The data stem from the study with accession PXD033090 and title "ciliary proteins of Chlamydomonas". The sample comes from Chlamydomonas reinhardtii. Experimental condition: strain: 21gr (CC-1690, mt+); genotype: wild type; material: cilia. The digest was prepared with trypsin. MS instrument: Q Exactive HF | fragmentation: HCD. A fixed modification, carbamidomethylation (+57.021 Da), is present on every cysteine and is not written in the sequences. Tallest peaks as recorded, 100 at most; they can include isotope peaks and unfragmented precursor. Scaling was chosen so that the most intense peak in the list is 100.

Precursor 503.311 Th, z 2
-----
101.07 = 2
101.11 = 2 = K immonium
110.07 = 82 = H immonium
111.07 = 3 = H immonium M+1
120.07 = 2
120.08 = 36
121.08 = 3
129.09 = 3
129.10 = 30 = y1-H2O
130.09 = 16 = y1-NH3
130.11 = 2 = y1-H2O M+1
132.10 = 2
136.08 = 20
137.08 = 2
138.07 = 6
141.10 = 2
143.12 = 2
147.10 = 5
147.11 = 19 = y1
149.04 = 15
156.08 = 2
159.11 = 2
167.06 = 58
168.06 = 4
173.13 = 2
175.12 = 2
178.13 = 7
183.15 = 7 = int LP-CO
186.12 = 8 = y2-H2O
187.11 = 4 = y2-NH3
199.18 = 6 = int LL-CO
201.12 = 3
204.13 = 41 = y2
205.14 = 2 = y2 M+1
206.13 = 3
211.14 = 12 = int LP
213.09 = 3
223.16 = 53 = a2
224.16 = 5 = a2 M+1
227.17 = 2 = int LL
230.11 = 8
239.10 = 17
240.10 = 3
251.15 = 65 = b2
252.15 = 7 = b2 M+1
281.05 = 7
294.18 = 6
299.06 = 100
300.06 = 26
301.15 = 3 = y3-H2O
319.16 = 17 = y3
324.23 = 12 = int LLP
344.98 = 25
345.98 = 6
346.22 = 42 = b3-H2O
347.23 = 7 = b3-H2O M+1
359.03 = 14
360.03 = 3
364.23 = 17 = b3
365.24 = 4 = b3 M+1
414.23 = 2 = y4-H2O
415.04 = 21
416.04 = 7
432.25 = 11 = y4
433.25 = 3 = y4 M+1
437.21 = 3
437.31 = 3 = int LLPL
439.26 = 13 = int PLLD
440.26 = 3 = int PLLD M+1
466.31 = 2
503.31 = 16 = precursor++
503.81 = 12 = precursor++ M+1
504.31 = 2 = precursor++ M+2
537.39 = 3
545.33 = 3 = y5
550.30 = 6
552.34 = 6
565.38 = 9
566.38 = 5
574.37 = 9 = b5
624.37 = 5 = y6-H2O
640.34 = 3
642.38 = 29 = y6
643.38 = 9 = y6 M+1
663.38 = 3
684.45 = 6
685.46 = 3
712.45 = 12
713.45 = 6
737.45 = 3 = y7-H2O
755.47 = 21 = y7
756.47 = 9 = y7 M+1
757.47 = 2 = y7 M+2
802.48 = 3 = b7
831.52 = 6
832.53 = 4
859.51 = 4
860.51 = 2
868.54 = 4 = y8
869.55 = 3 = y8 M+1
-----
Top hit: HLLPLLDGK (very strong)
Mods: none
Molecular formula: C47H80N12O12
Monoisotopic mass: 1004.6019 Da
Explained intensity: 55%
Protein: Uncharacterized protein (CHLRE_16g680342v5, A0A2K3CVY4)
Position in protein: 491-499
Order not fixed by the main ion series: none
Likely interfering peptide: RPVLVFFK, charge 2, m/z 503.32; its peaks: 294.18 (y2) | 466.31 (b4) | 565.38 (b5) | 712.45 (b6) | 859.51 (b7)